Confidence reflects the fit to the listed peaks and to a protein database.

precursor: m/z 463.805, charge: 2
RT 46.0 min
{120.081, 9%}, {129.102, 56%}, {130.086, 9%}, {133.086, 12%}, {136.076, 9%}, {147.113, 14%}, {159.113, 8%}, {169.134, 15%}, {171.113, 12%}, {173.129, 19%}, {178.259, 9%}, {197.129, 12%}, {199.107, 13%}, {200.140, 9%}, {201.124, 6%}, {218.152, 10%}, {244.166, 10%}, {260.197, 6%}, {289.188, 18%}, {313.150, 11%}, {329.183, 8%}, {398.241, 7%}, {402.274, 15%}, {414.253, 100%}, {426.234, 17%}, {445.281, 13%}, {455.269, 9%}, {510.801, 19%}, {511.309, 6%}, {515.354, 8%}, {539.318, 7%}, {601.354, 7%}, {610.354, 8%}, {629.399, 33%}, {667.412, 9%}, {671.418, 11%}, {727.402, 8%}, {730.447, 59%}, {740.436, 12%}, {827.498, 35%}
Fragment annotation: -
Best hit: unknown

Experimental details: Taxon: Homo sapiens. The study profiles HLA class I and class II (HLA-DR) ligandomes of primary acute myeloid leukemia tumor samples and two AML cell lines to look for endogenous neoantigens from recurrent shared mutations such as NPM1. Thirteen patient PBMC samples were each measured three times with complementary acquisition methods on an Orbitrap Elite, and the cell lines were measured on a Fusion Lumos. Sample details: clinical group: acute myeloid leukemia; extract: HLA-bound peptides (immunoprecipitation). These peptides were analyzed without prior protease digestion. How were the ions fragmented? By HCD.